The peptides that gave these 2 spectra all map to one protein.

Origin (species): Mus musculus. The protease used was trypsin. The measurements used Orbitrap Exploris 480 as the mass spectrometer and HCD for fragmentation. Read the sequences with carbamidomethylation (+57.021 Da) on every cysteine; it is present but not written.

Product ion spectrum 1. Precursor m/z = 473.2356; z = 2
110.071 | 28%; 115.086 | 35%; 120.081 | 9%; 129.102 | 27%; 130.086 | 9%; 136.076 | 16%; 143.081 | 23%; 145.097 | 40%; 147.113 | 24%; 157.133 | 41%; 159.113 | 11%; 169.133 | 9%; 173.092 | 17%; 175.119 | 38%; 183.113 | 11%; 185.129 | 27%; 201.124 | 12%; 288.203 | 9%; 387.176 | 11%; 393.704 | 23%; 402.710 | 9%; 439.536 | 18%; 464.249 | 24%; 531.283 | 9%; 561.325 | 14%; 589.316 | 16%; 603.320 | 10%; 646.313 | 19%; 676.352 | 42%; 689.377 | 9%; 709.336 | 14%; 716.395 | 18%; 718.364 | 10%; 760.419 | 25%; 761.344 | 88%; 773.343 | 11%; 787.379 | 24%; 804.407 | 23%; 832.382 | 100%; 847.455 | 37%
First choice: IADDNEIR
How sure: 99%
Alternatives: nothing close
Annotation:
y7: 832.382
y6: 761.344
a2: 157.133
y1: 175.119
b2: 185.129
y5: 646.313
y2: 288.203

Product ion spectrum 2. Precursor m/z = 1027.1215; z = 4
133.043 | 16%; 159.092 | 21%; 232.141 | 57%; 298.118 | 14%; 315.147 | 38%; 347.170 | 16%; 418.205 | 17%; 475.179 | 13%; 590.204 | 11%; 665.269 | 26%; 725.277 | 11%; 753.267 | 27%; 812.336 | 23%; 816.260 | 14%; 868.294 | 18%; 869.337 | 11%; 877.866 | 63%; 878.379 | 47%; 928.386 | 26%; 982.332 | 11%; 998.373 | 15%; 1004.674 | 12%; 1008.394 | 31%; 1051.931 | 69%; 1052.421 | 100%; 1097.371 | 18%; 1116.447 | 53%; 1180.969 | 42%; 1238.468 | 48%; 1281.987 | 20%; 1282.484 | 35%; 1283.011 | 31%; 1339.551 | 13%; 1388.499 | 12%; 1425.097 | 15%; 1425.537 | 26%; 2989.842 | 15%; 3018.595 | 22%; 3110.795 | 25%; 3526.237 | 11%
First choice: WQCDYDNDCGDNSDEESCTPRPCSESEFSCAN[+0.9840]GR
How sure: 99%
Alternatives: nothing close
Annotation:
y18^2+: 1051.931
y15^2+: 877.866
y2: 232.141
y19^2+: 1116.447
y21^2+: 1238.468
y20^2+: 1180.969
b2: 315.147
y22^2+ iso1: 1282.484
y17^2+: 1008.394
b5: 753.267
y16^2+: 928.386
y6: 665.269
y7: 812.336
Imm-W: 159.092
y22^2+: 1281.987
b6: 868.294
b8: 1097.371
y4: 418.205
Imm-C(cam): 133.043
y3: 347.170
b2-NH3: 298.118
b3: 475.179
y15-NH3^2+: 869.337
a5: 725.277
b4: 590.204
b7: 982.332

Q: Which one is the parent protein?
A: Prolow-density lipoprotein receptor-related protein 1 (Lrp1, Q91ZX7).